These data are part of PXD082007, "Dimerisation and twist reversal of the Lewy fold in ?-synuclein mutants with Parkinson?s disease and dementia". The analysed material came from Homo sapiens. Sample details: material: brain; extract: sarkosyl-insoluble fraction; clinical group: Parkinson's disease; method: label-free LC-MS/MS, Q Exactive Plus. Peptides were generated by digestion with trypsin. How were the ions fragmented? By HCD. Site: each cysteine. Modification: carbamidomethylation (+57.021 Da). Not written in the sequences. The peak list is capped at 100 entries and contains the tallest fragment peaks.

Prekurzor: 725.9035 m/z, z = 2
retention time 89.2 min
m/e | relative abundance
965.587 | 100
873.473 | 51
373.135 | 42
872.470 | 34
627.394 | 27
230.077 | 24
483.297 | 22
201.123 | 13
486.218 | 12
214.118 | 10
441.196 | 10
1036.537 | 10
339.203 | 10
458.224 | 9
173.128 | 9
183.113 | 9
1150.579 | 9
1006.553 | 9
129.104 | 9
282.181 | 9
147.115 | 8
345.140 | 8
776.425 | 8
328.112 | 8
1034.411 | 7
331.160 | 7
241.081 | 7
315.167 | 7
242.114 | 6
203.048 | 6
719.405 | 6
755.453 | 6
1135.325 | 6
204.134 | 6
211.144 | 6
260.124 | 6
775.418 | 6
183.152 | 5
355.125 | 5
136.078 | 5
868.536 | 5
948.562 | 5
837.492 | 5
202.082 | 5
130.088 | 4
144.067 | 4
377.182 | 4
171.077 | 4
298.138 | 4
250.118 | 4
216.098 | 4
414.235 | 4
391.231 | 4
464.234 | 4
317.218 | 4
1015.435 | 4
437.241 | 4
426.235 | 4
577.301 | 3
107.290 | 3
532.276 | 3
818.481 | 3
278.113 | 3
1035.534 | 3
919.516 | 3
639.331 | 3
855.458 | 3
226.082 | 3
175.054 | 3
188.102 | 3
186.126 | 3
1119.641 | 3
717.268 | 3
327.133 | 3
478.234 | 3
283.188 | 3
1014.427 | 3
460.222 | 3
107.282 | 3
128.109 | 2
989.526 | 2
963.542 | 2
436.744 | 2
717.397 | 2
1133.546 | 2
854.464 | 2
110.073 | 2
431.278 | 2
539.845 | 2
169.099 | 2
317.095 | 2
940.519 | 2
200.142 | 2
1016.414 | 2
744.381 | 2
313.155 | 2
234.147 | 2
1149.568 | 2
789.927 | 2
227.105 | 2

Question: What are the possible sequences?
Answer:
* [Acetyl]-TDNIPLQPVRQK [99%]

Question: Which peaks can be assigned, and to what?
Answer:
y_1-17: 130.088
b_1: 144.067
y_1: 147.115
b_2-18: 241.081
internal PLQ: 339.203
a_3: 345.140
b_3-18: 355.125
b_3: 373.135
y_3: 431.278
a_4: 458.224
y_8^2+: 483.297
b_4: 486.218
y_9^2+: 539.845
y_5: 627.394
parent-17^2+: 717.397
y_6: 755.453
y_7: 868.536
y_8-17: 948.562
y_8: 965.587

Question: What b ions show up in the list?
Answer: b1, b3 and b4.

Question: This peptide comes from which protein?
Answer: Probable phospholipid-transporting ATPase IIA (ATP9A, O75110), residues 2 to 13.

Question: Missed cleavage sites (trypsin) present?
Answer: 1 missed, following R10.